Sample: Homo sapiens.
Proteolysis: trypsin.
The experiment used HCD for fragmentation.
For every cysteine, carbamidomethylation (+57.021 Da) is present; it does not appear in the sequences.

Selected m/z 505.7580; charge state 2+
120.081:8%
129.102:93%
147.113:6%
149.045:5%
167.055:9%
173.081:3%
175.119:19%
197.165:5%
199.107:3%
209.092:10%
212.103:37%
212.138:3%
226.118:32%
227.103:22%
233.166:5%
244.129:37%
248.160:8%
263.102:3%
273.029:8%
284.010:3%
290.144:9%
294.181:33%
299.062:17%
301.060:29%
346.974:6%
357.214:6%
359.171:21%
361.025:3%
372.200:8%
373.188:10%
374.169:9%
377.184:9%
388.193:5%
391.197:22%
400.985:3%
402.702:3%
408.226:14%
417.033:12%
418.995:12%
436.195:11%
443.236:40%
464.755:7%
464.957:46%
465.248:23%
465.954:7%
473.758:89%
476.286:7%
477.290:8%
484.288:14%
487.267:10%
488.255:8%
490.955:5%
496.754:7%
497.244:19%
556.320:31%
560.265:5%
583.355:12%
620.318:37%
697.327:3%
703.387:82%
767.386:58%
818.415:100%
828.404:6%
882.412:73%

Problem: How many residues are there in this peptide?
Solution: Peptide length = 8 residues.

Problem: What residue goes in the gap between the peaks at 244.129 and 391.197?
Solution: Difference 147.068, in line with phenylalanine (F) (residue mass 147.068).

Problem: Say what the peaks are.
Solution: 175.12 y1, 436.20 y3, 620.32 y5, 767.39 y6, 882.41 y7, 244.13 b2, 391.20 b3, 372.20 y3-CH4SO, 443.24 y4-CH4SO, 556.32 y5-CH4SO, 703.39 y6-CH4SO, 818.42 y7-CH4SO, 226.12 b2-H2O, 227.10 b2-NH3, 373.19 b3-H2O, 374.17 b3-NH3, 473.76 precursor-CH4SO 2+, 496.75 precursor-H2O 2+, 497.24 precursor-NH3 2+, 120.08 immonium F

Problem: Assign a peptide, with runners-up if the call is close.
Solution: KDFLANM(ox)R - 0.99